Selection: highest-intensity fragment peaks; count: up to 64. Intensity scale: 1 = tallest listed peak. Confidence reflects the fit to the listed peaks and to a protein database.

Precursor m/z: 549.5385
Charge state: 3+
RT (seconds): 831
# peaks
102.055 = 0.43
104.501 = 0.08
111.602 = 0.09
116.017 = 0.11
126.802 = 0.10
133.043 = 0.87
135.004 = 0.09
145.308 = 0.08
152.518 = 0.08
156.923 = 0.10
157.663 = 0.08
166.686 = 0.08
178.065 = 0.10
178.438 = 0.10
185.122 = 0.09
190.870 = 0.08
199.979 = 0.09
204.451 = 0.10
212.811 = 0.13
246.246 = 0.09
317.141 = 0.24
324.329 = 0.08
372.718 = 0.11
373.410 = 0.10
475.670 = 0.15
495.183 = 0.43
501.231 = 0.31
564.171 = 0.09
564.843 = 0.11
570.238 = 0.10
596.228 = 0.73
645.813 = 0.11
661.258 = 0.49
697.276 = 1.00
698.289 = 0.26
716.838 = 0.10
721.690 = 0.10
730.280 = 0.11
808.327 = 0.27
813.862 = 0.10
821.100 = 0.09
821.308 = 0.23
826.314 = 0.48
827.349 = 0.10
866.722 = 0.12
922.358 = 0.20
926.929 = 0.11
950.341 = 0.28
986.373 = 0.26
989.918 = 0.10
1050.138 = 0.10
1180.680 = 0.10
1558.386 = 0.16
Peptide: no reliable match
Neutral mass: 1645.594 Da

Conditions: Origin (species): Homo sapiens. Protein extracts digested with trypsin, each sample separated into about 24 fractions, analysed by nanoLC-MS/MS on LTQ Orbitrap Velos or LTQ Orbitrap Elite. Fragmented by HCD.